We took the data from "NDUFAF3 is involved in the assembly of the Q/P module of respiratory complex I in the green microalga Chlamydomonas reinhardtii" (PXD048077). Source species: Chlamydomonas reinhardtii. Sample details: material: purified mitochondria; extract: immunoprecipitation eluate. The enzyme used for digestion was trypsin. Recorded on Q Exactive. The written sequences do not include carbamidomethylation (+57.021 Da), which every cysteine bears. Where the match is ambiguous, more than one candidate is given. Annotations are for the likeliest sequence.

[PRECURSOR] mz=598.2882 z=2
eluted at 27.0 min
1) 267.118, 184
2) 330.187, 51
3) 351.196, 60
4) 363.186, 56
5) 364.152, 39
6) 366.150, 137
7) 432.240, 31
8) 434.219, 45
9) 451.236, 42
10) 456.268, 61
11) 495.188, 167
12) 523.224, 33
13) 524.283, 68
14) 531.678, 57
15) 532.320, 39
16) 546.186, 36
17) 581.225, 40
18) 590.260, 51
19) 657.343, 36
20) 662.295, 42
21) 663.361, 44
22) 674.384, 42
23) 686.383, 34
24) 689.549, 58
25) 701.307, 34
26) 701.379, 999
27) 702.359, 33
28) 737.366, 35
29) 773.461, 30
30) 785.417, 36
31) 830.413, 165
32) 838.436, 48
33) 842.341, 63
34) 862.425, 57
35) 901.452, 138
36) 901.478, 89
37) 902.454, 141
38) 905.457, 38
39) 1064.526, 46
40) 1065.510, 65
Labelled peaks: y3 at 363.19 | y4 at 434.22 | y7 at 701.38 | y7^2+ at 351.20 | y8 at 830.41 | y9 at 901.45 | y9^2+ at 451.24 | y10 at 1064.53 | b3 at 366.15 | b4 at 495.19 | a2 at 267.12 | internal-YAE at 364.15 | y9 isotope at 902.45
Candidates:
* MYAEPLGAGMR (prob. 99%)
PTMs: none; Chemical formula: C51H82N14O15S2; Error: +7.8 ppm; Intensity explained: 64%; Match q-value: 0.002; Protein match: Pyruvate dehydrogenase E1 component subunit alpha (CHLRE_07g337650v5, A0A2K3DKC3); Residues: 368-378